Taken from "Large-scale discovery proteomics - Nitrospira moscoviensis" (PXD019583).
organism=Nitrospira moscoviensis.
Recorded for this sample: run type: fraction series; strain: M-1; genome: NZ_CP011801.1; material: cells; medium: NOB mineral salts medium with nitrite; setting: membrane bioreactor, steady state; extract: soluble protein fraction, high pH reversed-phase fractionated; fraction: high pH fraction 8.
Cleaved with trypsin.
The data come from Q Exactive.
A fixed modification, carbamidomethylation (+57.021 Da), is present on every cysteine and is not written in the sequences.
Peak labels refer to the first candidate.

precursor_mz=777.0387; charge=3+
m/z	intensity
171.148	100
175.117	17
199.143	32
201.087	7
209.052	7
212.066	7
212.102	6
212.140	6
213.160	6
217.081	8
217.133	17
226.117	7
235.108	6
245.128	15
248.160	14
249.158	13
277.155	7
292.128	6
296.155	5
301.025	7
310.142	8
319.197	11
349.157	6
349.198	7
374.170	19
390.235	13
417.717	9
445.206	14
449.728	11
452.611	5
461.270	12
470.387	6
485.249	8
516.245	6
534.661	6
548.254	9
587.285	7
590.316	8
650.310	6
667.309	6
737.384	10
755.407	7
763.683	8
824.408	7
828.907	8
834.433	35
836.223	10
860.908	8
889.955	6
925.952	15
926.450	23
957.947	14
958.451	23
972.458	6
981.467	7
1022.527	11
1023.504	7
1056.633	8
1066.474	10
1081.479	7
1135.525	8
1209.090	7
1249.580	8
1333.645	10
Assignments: 248.160: y2 +TK, 319.197: y3 +A, 390.235: y4 +A, 461.270: y5 +A, 590.316: y6 +E, 737.384: y7 +F, 834.433: y8 +P, 417.717: y8++, 860.908: y14++, 957.947: y16++ +PP, 199.143: b2 +VV, 1249.580: y11-NH3, 828.907: y14-CH4SO++, 925.952: y16-CH4SO++, 171.148: a2, 374.170: int PFE, 445.206: int PFEA, 516.245: int PFEAA, 587.285: int PFEAAA, 926.450: y16-CH4SO++ iso1, 958.451: y16++ iso1
Suggested sequence: VVSEPPHWMVM(ox)WPFEAAATK
Probability: 55%
Close rivals: VVSEPPHWM(ox)VMWPFEAAATK - 45%
Same sequence; the site is what is uncertain.
Organism: Nitrospira moscoviensis; Neutral mass: 2328.094 Da